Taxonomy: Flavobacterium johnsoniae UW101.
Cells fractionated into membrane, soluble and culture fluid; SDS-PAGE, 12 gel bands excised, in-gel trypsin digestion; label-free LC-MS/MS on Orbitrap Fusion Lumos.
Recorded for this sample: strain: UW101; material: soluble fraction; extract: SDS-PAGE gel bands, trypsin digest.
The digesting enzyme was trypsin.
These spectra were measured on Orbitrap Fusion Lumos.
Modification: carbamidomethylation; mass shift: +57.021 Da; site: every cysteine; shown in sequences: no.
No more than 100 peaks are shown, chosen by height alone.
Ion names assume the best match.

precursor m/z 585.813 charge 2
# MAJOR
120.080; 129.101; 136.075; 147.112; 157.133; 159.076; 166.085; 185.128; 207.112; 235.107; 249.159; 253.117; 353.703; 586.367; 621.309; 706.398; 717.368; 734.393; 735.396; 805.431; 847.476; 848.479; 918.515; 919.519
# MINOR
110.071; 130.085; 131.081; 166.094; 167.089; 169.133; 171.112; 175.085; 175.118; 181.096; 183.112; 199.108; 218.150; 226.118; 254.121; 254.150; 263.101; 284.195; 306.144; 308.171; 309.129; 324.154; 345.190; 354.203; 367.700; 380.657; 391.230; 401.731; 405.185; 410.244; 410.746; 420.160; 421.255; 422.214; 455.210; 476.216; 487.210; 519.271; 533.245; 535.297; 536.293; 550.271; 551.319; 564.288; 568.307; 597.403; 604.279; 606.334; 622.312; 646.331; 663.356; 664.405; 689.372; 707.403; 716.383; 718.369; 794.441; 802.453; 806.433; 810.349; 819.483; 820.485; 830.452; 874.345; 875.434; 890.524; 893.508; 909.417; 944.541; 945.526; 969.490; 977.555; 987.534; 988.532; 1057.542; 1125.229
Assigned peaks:
166.085,y1
253.117,y2
324.154,y3
1057.542,y10
185.128,b2
564.288,b5
621.309,b6
734.393,b7
367.700,b7^2
847.476,b8
918.515,b9
235.107,y2-H2O
306.144,y3-H2O
604.279,b6-NH3
716.383,b7-H2O
717.368,b7-NH3
830.452,b8-NH3
987.534,b10-H2O
157.133,a2
536.293,a5
706.398,a7
819.483,a8
890.524,a9
131.081,AS-CO internal
159.076,AS internal
171.112,GL internal
284.195,GLI internal
308.171,HGL internal
309.129,NHG internal
421.255,HGLI internal
422.214,NHGL internal
110.071,Imm-H
120.080,Imm-F
167.089,y1 M+1
254.121,y2 M+1
622.312,b6 M+1
707.403,a7 M+1
718.369,b7-NH3 M+1
735.396,b7 M+1
820.485,a8 M+1
848.479,b8 M+1
919.519,b9 M+1
988.532,b10-H2O M+1
Proposed peptide: LAQNHGLIASF
Match confidence: 99%
Competing matches: none
PTMs: none | Chemical formula: C53H83N15O15 | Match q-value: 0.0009 | Species: Flavobacterium johnsoniae | Stretches of unproven order: Q3-H5